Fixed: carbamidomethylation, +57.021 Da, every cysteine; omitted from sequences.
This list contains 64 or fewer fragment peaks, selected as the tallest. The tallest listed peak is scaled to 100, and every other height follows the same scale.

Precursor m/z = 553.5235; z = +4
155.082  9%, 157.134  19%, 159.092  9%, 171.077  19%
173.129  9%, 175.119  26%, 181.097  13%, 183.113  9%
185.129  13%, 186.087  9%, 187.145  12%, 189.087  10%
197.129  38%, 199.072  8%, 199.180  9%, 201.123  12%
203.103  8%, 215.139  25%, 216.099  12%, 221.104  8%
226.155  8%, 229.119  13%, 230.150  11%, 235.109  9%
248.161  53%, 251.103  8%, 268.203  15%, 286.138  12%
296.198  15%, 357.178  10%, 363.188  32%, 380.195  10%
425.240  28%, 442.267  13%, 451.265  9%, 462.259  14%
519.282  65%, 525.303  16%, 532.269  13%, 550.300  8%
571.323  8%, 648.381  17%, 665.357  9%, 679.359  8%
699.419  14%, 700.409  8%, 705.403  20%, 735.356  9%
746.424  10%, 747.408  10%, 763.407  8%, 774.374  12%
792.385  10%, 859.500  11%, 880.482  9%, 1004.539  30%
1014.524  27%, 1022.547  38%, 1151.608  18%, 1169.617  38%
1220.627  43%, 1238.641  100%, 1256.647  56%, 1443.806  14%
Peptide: EIHFRPELFSYGDTGVDTK [99%]
Modifications: none
Monoisotopic mass: 2210.0644 Da
Precursor error: +0.2 ppm
Explained intensity: 47%
Cleavages seen: 10 of 18
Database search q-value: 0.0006
Protein match: Glucans biosynthesis protein D (mdoD, A0AAW6NUR4)
Species: Enterobacter cloacae
Neutral mass: 2210.065 Da
Peak identities: 248.161 [y2] | 363.188 [y3] | 462.259 [y4] | 519.282 [y5] | 735.356 [y7] | 792.385 [y8] | 380.195 [b3] | 1022.547 [b8] | 1169.617 [b9] | 1256.647 [b10] | 230.150 [y2-H2O] | 774.374 [y8-H2O] | 665.357 [b5-H2O] | 1004.539 [b8-H2O] | 1151.608 [b9-H2O] | 1238.641 [b10-H2O] | 215.139 [a2] | 235.109 [int FS] | 251.103 [int SY]

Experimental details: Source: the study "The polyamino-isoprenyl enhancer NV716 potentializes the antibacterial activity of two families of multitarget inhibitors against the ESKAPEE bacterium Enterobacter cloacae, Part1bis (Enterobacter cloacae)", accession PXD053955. The sample material stems from Enterobacter cloacae. Recorded for this sample: strain: ATCC 23355; material: cell lysate; extract: streptavidin enrichment of click-labelled proteins. The sample was digested using trypsin. The experiment used Q Exactive Plus as its mass spectrometer. The peak lists were processed by MaxQuant, which moves fragments of known charge to their 1+ m/z.